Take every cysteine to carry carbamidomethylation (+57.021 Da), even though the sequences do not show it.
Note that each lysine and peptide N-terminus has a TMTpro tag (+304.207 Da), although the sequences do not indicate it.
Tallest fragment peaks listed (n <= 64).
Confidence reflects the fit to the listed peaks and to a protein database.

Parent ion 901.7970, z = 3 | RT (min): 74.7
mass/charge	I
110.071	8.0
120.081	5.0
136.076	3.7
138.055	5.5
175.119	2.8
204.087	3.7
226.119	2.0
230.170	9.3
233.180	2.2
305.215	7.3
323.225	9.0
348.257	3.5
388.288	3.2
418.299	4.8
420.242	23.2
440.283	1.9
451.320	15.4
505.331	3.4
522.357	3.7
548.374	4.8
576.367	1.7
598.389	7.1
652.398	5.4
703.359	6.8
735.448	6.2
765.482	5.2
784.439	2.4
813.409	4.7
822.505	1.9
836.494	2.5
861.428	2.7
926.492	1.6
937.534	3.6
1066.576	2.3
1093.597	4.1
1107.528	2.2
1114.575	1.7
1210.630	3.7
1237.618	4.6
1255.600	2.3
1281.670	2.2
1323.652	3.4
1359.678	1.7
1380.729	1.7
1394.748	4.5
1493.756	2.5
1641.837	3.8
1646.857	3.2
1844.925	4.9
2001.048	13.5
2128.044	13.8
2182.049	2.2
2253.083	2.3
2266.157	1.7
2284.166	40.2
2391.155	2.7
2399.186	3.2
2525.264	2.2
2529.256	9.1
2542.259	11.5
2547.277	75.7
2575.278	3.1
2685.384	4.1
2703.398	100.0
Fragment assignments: [(451.320, "y1"), (110.071, "imm(H)"), (305.215, "tag ion"), (598.389, "y2"), (735.448, "y3"), (652.398, "b3"), (765.482, "b4"), (120.081, "imm(F)"), (418.299, "b1"), (1093.597, "y7"), (1210.630, "b9"), (937.534, "b6"), (505.331, "b2"), (1323.652, "y9"), (836.494, "y4"), (1493.756, "y11"), (2253.083, "b19"), (1066.576, "b7"), (1281.670, "b10"), (822.505, "b5"), (1380.729, "b11")]
Call: ISFLGDEGSAVDN[Deamidated]GAETHFK (very likely)
Modifications: deamidation on N13
Precursor mass error: +0.3 ppm
Share of listed intensity explained: 19%
Bonds covered: 15 of 19
Protein: Myotubularin-related protein 12 (Mtmr12, Q5FVM6)
Residues: 83-102
Organism: Rattus norvegicus
Order not fixed by the main ion series: G8-S9, D12-N13, G14-E16

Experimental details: The specimen is from Rattus norvegicus. Sample details: material: hippocampus; time: young adult (8 weeks old at start); tmt mix: ethanol gavage and water gavage rats; fraction: 22. Digestion protease: trypsin. Which instrument? Q Exactive HF.